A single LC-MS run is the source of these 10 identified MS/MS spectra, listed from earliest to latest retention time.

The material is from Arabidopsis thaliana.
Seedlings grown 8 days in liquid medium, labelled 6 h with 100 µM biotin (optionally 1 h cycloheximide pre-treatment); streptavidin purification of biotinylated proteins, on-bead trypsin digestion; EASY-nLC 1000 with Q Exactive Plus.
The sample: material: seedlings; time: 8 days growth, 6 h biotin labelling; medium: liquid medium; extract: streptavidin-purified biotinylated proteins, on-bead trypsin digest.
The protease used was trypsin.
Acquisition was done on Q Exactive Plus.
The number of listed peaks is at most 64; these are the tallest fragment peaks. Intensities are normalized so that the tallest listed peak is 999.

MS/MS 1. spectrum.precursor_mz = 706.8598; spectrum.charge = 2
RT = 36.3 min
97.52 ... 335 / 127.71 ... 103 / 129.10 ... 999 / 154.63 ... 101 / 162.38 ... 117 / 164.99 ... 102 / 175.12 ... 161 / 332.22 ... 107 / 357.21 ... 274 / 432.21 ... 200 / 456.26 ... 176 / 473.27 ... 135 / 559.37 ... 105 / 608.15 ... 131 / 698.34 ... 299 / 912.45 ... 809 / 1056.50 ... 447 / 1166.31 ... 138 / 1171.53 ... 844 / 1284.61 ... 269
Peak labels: 175.12 is y1, 357.21 is b3, 456.26 is y4, 698.34 is parent-NH3++, 912.45 is y9, 1056.50 is y11, 1171.53 is y12, 1284.61 is y13
Shortlist:
- KLDGSPNTSGPPSR (0.90)
Modifications: none
Bonds covered: 6 of 13

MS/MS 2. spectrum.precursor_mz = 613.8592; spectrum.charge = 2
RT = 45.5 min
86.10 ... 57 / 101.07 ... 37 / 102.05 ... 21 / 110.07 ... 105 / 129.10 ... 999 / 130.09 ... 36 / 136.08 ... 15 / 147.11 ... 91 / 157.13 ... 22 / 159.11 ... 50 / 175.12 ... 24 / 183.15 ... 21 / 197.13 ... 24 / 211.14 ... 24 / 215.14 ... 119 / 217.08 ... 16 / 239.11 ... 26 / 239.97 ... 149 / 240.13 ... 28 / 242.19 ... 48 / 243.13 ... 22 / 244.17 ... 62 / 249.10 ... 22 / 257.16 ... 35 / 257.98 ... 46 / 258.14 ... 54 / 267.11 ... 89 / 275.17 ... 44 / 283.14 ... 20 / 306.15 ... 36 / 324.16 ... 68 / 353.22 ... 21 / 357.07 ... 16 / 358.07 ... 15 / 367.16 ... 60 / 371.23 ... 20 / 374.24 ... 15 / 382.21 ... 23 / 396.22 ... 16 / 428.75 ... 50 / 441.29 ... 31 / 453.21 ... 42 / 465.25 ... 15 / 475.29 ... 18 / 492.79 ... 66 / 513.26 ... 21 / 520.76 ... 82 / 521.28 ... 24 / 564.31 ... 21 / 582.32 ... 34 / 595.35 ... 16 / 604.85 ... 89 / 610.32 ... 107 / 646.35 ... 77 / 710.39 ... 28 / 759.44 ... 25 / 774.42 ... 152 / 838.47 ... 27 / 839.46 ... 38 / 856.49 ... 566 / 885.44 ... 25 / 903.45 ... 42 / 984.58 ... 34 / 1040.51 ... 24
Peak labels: 86.10 is L/I immonium, 101.07 is Q immonium, 102.05 is a1, 129.10 is y1-H2O, 130.09 is y1-NH3, 147.11 is y1, 215.14 is a2, 243.13 is b2, 257.16 is y2-H2O, 258.14 is y2-NH3, 275.17 is y2, 353.22 is b3-H2O, 371.23 is b3, 374.24 is y3, 382.21 is int. PLGN, 428.75 is y8++, 475.29 is y4, 492.79 is y9++, 582.32 is int. PLGNTV, 604.85 is parent-H2O++, 646.35 is y6, 759.44 is y7, 838.47 is y8-H2O, 839.46 is y8-NH3, 856.49 is y8, 984.58 is y9
Shortlist:
- ELKPLGNTVQK (0.99)
Modifications: none
Bonds covered: 8 of 10

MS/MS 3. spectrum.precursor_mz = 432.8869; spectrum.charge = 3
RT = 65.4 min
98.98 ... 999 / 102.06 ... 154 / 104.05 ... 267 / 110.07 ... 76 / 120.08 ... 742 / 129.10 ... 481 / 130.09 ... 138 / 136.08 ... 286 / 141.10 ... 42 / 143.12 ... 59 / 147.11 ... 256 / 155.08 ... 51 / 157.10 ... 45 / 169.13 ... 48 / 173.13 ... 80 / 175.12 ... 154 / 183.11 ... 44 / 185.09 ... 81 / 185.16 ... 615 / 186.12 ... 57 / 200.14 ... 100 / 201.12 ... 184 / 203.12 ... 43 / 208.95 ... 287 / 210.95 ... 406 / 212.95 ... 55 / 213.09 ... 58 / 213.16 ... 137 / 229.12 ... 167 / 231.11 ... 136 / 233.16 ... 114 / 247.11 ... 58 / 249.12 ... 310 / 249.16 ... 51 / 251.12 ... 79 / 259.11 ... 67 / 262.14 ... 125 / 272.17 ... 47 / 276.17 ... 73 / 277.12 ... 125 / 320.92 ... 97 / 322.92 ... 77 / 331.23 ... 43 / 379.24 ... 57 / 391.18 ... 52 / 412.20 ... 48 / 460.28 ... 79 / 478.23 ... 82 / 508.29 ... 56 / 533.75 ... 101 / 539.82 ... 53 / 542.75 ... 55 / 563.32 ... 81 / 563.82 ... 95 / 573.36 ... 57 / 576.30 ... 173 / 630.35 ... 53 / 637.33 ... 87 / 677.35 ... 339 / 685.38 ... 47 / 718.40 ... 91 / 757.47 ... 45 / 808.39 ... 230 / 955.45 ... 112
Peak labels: 102.06 is E immonium, 104.05 is M immonium, 120.08 is F immonium, 129.10 is y1-H2O, 130.09 is y1-NH3, 147.11 is y1, 185.16 is a2, 213.16 is b2, 262.14 is y2, 391.18 is y3, 478.23 is y8++, 533.75 is y9-H2O++, 542.75 is y9++, 576.30 is y5, 677.35 is y6, 808.39 is y7, 955.45 is y8
Shortlist:
- LVEFMTGKEDK (0.99)
Modifications: none
Bonds covered: 8 of 10

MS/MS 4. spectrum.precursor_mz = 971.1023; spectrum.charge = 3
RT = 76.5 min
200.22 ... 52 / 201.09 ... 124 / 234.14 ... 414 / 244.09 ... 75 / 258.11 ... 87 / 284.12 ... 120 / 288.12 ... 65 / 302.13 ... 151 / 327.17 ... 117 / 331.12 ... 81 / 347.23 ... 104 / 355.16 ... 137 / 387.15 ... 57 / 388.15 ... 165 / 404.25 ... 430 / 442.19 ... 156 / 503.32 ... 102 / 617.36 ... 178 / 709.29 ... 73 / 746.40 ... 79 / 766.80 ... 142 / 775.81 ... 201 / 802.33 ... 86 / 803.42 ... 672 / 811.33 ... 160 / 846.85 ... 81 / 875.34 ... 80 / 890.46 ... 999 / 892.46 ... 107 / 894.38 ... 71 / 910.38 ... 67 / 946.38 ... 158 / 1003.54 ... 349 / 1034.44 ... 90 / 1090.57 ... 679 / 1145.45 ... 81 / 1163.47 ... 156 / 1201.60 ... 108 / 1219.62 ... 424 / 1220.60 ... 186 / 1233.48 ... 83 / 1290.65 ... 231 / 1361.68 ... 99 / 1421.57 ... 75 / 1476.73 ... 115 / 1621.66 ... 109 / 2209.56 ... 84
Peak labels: 201.09 is b2, 234.14 is y2, 244.09 is int. QD, 258.11 is int. DAA, 284.12 is b3-H2O, 288.12 is int. AES, 302.13 is b3, 347.23 is y3, 355.16 is b4-H2O, 387.15 is int. DAAE, 388.15 is int. GSQD, 404.25 is y4, 442.19 is b5-H2O, 503.32 is y5, 617.36 is y6, 709.29 is b14-H2O++, 746.40 is y7, 766.80 is b15-H2O++, 775.81 is b15++, 802.33 is b16-H2O++, 803.42 is y8, 811.33 is b16++, 846.85 is b17++, 890.46 is y9, 946.38 is b19-NH3++, 1003.54 is y10, 1034.44 is b10, 1090.57 is y11, 1145.45 is b11-H2O, 1163.47 is b11, 1201.60 is y12-H2O, 1219.62 is y12, 1290.65 is y13, 1361.68 is y14, 1476.73 is y15, 1621.66 is b16
Shortlist:
- EATASSEKDDEGSQDAAESLSGENVGISK (0.99)
Modifications: none
Bonds covered: 18 of 28

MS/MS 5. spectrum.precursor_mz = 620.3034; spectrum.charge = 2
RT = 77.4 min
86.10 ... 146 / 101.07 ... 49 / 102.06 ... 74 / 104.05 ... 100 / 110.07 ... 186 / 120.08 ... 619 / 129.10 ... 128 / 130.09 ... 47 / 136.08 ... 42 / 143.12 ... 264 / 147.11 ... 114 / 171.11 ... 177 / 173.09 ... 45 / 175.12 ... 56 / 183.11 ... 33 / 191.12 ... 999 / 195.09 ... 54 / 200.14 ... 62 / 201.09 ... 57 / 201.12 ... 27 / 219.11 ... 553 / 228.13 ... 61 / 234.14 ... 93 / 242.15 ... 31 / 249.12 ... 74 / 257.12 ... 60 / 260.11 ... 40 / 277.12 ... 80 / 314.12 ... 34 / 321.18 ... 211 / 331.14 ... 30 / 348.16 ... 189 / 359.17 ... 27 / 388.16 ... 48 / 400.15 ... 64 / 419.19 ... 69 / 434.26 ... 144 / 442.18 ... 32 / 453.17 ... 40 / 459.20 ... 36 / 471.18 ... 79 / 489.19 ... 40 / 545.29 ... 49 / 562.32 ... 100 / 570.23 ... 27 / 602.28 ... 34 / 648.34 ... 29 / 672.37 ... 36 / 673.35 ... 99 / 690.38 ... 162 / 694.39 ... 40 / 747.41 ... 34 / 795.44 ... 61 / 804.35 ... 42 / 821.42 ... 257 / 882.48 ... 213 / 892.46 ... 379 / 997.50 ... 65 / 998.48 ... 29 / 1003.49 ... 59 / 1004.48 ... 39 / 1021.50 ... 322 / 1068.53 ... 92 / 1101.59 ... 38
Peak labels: 86.10 is L/I immonium, 101.07 is Q immonium, 102.06 is E immonium, 104.05 is M immonium, 120.08 is F immonium, 129.10 is y1-H2O, 130.09 is y1-NH3, 147.11 is y1, 173.09 is int. EA-CO, 183.11 is int. LS-H2O, 191.12 is a2, 201.09 is int. EA, 201.12 is int. LS, 219.11 is b2, 234.14 is y2, 242.15 is int. QL, 249.12 is int. FE-CO, 257.12 is int. QQ, 260.11 is int. MQ, 277.12 is int. FE, 321.18 is y3, 331.14 is int. AMQ, 348.16 is b3, 388.16 is int. MQQ, 419.19 is b4, 434.26 is y4, 459.20 is int. AMQQ, 545.29 is y5-NH3, 562.32 is y5, 672.37 is y6-H2O, 673.35 is y6-NH3, 690.38 is y6, 821.42 is y7, 892.46 is y8, 1003.49 is y9-H2O, 1004.48 is y9-NH3, 1021.50 is y9
Shortlist:
- AFEAMQQLSSK (0.99)
Modifications: none
Bonds covered: 9 of 10

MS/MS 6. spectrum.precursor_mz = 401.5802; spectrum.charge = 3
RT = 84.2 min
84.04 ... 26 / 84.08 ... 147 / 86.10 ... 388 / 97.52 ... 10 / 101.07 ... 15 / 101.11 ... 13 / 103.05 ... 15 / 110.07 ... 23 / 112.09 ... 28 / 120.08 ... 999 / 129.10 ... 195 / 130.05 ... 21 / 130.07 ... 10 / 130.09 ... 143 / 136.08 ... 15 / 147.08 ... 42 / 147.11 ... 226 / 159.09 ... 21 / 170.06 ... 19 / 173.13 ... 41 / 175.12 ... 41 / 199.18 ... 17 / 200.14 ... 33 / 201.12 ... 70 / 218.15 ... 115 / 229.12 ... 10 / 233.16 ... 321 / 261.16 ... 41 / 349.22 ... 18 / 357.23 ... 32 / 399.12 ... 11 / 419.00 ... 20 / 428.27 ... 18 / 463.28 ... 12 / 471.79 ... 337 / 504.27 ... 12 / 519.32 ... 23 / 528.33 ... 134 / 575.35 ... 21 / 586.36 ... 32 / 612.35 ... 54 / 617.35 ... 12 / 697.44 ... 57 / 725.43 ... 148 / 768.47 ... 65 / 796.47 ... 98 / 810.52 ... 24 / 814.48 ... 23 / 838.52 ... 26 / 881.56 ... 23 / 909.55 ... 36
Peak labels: 84.08 is K-NH3 immonium, 86.10 is L/I immonium, 101.11 is K immonium, 112.09 is R-NH3 immonium, 120.08 is F immonium, 129.10 is y1-H2O, 130.09 is y1-NH3, 147.11 is y1, 200.14 is y2-H2O, 201.12 is y2-NH3, 218.15 is y2, 233.16 is a2, 261.16 is b2, 357.23 is int. SLR, 428.27 is y8++, 471.79 is y9++, 519.32 is y10-H2O++, 528.33 is y10++, 586.36 is y6, 725.43 is y7-NH3, 838.52 is y8-NH3
Shortlist:
- FLSLRPTGLAK (0.99)
Modifications: none
Bonds covered: 6 of 10

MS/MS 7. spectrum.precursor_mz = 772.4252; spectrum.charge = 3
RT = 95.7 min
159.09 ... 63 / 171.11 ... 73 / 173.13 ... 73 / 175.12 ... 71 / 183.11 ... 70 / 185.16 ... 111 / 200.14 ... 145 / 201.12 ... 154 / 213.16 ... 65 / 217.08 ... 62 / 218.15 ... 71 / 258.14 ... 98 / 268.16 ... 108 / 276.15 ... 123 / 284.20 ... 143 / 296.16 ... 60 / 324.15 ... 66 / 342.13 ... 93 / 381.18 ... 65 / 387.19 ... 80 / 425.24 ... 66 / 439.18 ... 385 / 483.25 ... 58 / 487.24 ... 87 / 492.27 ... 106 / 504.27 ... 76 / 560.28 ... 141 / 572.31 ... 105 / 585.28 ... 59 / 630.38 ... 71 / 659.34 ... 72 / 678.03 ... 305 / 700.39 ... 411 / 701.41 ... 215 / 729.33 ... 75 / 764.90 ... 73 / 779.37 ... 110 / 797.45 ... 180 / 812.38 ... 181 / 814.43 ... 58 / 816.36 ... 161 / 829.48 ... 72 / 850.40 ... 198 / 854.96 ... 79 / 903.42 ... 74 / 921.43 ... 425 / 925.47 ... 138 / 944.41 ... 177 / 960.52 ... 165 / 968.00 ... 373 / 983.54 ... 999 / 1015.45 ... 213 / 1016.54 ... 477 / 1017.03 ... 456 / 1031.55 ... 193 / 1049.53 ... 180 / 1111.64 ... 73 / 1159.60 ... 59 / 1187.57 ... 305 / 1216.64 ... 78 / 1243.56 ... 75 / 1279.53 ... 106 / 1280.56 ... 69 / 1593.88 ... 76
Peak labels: 171.11 is b2, 258.14 is y2-H2O, 268.16 is int. GLP, 276.15 is y2, 284.20 is b3, 324.15 is int. PPE, 342.13 is int. PED, 387.19 is y3-H2O, 439.18 is int. PPED, 483.25 is int. PATAAA, 492.27 is y9++, 504.27 is y4, 678.03 is y20+++, 700.39 is y6, 797.45 is y16++, 854.96 is y17++, 968.00 is y19++, 983.54 is y9, 1016.54 is y20++, 1111.64 is y10, 1593.88 is y16
Shortlist:
- LGLPPEDPATAAAKPSVPVVEEK (0.90)
Modifications: none
Bonds covered: 10 of 22

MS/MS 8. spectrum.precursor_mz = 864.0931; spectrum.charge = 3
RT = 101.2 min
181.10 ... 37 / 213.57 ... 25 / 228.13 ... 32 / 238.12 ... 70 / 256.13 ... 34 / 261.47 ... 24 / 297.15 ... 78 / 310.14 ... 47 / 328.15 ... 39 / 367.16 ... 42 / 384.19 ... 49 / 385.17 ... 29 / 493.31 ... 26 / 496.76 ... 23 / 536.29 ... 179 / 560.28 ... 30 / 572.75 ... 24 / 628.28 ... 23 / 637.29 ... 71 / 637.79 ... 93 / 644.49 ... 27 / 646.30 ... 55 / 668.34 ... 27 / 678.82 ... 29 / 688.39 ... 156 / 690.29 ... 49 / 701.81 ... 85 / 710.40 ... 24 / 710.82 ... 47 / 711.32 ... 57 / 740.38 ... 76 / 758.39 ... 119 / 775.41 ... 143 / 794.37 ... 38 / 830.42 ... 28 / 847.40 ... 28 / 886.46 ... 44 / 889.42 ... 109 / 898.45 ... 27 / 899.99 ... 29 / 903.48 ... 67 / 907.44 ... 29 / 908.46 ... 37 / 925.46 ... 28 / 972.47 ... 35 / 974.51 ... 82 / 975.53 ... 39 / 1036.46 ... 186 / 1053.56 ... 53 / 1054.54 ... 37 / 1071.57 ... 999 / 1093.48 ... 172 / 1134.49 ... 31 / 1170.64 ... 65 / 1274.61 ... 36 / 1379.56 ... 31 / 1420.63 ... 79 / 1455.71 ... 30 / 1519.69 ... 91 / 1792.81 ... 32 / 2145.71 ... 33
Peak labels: 238.12 is int. GPT-H2O, 256.13 is int. GPT, 297.15 is int. PAQ, 310.14 is int. PTE-H2O, 328.15 is int. PTE, 384.19 is int. PAQS, 536.29 is y10++, 637.29 is b12-H2O++, 637.79 is b12-H2O++ M+1, 646.30 is b12++, 688.39 is y6, 701.81 is b13-H2O++, 710.82 is b13++, 711.32 is b13++ M+1, 740.38 is b7-H2O, 758.39 is b7, 775.41 is y7, 886.46 is y8-NH3, 889.42 is b8, 903.48 is y8, 972.47 is b9-CH4SO, 974.51 is y9, 1036.46 is b9, 1053.56 is y10-H2O, 1054.54 is y10-NH3, 1071.57 is y10, 1093.48 is b10, 1170.64 is y11, 1420.63 is b13, 1519.69 is b14
Shortlist:
- FSLSHSVMM(ox)GPTEVPAQSPETTIK (0.85)
Modifications: oxidation on M9
Bonds covered: 11 of 23

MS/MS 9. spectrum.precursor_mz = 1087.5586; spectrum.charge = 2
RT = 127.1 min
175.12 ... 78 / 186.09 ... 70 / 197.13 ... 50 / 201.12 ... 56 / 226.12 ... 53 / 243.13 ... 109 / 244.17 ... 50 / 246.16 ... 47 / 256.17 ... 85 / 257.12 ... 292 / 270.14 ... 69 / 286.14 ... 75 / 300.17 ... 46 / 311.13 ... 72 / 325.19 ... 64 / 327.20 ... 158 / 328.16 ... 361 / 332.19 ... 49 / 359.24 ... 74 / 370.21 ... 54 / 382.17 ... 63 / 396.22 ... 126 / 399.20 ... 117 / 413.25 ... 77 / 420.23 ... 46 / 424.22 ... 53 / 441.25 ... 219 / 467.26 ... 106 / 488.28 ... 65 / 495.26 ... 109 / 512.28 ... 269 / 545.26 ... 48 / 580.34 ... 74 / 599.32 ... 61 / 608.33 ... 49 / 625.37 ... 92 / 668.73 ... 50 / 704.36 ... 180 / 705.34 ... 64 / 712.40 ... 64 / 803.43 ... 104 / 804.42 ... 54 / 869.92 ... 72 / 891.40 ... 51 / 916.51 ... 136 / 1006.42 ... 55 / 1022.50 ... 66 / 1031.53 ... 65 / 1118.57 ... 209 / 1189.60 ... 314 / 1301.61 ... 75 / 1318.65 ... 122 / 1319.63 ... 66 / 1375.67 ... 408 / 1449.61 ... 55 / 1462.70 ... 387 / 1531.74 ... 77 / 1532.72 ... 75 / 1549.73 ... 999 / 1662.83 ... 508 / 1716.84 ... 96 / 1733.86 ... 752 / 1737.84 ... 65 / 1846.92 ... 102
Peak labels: 175.12 is y1, 186.09 is b2, 201.12 is int. LS, 243.13 is int. EL, 246.16 is y2, 256.17 is int. AAI, 257.12 is b3, 300.17 is a4, 311.13 is b4-NH3, 327.20 is int. AAIA, 328.16 is b4, 359.24 is y3, 413.25 is a5, 424.22 is b5-NH3, 441.25 is b5, 488.28 is y4, 495.26 is b6-NH3, 512.28 is b6, 599.32 is y5-H2O, 625.37 is b7, 704.36 is y6, 712.40 is b8, 803.43 is y7, 916.51 is y8, 1031.53 is y9, 1118.57 is y10, 1189.60 is y11, 1318.65 is y12, 1375.67 is y13, 1462.70 is y14, 1532.72 is y15-NH3, 1549.73 is y15, 1662.83 is y16, 1716.84 is y17-NH3, 1733.86 is y17
Shortlist:
- GQAAIALSSGEASDIVSEELAR (0.90)
Modifications: none
Bonds covered: 19 of 21

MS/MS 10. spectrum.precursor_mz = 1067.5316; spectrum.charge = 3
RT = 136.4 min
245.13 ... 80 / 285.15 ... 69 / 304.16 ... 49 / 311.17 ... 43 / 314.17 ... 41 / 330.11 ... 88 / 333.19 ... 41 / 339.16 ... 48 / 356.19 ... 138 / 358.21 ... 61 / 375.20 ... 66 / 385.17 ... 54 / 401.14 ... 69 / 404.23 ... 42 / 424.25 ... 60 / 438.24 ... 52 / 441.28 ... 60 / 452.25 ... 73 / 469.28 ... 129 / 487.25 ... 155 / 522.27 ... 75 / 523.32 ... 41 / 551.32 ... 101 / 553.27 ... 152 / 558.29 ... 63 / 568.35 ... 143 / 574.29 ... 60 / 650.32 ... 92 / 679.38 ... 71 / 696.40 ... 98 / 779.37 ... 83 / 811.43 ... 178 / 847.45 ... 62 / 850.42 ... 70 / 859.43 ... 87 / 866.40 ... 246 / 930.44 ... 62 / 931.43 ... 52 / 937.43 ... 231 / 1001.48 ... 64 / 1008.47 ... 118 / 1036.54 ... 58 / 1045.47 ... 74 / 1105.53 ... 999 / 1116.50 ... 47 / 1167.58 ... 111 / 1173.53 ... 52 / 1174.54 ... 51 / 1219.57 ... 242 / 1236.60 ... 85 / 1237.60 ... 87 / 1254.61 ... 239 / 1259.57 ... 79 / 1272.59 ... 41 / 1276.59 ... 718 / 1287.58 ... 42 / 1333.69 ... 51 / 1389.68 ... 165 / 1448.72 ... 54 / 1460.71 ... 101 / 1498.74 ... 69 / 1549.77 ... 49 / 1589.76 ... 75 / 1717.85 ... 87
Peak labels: 245.13 is int. PF, 285.15 is b3, 304.16 is y2, 314.17 is int. LEA, 339.16 is b4-NH3, 356.19 is b4, 358.21 is int. PFL, 375.20 is y3, 441.28 is a5, 452.25 is b5-NH3, 469.28 is b5, 487.25 is int. PFLE, 522.27 is y4, 551.32 is b6-NH3, 553.27 is y10++, 558.29 is int. PFLEA, 568.35 is b6, 650.32 is y5, 679.38 is b7-NH3, 696.40 is b7, 779.37 is y6, 811.43 is b8, 866.40 is y7, 937.43 is y8, 1008.47 is y9, 1036.54 is b10, 1105.53 is y10, 1167.58 is b11, 1219.57 is y11, 1236.60 is b12-H2O, 1237.60 is b12-H2O M+1, 1254.61 is b12, 1259.57 is y12-NH3, 1276.59 is y12, 1389.68 is y13, 1460.71 is y14, 1498.74 is b14, 1589.76 is y15
Shortlist:
- LGNALVQDPQMSPFLEALGNPAASEQFAER (0.99)
Modifications: none
Bonds covered: 24 of 29